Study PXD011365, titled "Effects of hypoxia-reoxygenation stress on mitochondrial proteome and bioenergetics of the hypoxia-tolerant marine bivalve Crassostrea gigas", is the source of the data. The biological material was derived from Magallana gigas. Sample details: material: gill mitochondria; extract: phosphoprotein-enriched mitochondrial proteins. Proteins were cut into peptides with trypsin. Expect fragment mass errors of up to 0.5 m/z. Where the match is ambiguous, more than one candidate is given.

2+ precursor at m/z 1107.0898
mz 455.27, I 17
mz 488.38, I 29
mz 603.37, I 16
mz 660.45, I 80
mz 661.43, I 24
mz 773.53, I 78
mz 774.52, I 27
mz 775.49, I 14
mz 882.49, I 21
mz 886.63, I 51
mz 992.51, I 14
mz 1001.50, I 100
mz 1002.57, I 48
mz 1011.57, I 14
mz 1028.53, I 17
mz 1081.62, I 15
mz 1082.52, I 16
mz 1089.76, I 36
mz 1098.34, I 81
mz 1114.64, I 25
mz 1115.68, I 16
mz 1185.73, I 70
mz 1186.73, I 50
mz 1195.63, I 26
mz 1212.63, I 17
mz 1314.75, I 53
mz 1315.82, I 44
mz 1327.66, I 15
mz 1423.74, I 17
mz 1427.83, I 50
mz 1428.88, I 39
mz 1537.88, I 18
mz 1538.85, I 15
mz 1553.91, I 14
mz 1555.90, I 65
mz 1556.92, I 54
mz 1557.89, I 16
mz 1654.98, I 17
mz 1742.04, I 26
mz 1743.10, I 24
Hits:
* QEDVSVQLEALDILGDLLSR (99%)
Molecular formula: C95H161N25O35; Monoisotopic mass: 2212.1587 Da; Precursor mass error: +2.9 ppm; Explained intensity: 93%; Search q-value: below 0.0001; Precursor neutral mass: 2212.165 Da
Fragment annotation: 1001.50 y9, 1098.34 precursor-H2O^2+, 660.45 y6, 773.53 y7, 1185.73 y11, 1555.90 y14, 1556.92 y14 iso1, 1314.75 y12, 886.63 y8, 1427.83 y13, 1186.73 y11 iso1, 1002.57 y9 iso1, 1315.82 y12 iso1, 1428.88 y13 iso1, 488.38 y4, 774.52 y7 iso1, 1195.63 b11-NH3, 1742.04 y16, 1114.64 y10, 1743.10 y16 iso1, 661.43 y6 iso1, 882.49 b8-NH3, 1537.88 y14-H2O, 1423.74 b13-NH3, 1028.53 b9, 1212.63 b11, 455.27 b4-NH3, 1654.98 y15, 1115.68 y10 iso1, 603.37 y5, 1082.52 b10-NH3, 1081.62 b10-H2O, 1327.66 b12, 1011.57 b9-NH3, 1553.91 b14